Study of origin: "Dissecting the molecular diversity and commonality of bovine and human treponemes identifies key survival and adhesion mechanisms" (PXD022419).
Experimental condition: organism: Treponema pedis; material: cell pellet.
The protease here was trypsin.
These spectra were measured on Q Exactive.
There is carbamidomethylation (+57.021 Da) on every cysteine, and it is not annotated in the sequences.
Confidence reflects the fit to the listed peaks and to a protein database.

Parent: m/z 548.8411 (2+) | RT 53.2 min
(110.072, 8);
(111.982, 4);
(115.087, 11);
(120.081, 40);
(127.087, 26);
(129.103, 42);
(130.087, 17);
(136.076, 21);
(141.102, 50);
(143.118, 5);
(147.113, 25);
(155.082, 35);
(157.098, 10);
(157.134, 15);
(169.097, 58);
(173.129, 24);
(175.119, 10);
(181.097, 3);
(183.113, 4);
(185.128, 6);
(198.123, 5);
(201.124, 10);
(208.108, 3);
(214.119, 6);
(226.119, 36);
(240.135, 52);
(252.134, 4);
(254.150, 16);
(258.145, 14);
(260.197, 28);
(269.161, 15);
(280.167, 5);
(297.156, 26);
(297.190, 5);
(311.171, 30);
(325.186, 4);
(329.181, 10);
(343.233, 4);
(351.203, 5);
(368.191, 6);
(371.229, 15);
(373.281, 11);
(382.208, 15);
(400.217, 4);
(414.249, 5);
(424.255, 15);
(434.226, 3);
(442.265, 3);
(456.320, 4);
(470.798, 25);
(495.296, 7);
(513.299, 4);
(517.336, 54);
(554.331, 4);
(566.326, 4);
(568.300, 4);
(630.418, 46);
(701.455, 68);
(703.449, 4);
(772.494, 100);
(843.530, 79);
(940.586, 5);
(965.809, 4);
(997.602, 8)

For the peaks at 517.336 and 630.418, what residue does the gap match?
The spacing comes out at 113.082. That corresponds to leucine or isoleucine (L/I), residue mass 113.084.

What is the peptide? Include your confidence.
VGPAAAIGSILK
Match probability: 99%
Runners-up: none close

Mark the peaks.
y1+: 147.113
y2+: 260.197
y3+: 373.281
y5+: 517.336
y6+: 630.418
y7+: 701.455
y8+: 772.494
y9+: 843.530
y10+: 940.586
y10++: 470.798
y11+: 997.602
b2+: 157.098
b3+: 254.150
b4+: 325.186
y1-NH3+: 130.087
a2+: 129.103
a4+: 297.190
int. GP-CO: 127.087
int. PA-CO: 141.102
int. GP: 155.082
int. AI-CO: 157.134
int. PA: 169.097
int. SI-CO: 173.129
int. SI-H2O: 183.113
int. AI: 185.128
int. SI: 201.124
int. AAA: 214.119
int. GPA: 226.119
int. PAA: 240.135
int. IGS: 258.145
int. GPAA: 297.156
int. PAAA: 311.171
int. AIGS: 329.181
int. IGSI: 371.229
int. PAAAI: 424.255

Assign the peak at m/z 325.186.
mz=325.186; ion=b4+; description=the first 4 residues (VGPA), charge 1+

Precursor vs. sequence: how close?
Error +2.2 ppm vs. calculated m/z 548.8399.

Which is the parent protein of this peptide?
Betaine reductase complex component B subunitgamma (TPE_0062, S5ZRD6, Treponema pedis), residues 32 to 43.

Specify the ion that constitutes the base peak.
Ion: y8+. m/z: 772.494. Corresponds to the last 8 residues (AAIGSILK), charge 1+.